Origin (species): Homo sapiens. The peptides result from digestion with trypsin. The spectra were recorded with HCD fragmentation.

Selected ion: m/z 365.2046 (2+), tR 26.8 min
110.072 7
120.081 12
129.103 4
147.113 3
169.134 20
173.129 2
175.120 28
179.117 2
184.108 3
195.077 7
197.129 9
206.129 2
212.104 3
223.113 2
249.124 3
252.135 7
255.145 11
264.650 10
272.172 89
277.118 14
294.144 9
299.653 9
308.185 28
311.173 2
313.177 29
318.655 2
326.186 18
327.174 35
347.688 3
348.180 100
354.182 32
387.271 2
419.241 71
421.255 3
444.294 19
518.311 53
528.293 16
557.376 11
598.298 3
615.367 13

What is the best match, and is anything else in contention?
  NPVFPR: 98%

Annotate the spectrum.
immonium F	120.081
internal PV-CO	169.134
y1+	175.120
a2+	184.108
b2-NH3+	195.077
internal PV	197.129
b2+	212.104
y2-NH3+	255.145
y2+	272.172
b3-NH3+	294.144
y5++	308.185
b3+	311.173
y3+	419.241
y4+	518.311
y5+	615.367

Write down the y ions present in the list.
y1, y2, y3, y4 and y5.

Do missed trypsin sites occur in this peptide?
Zero.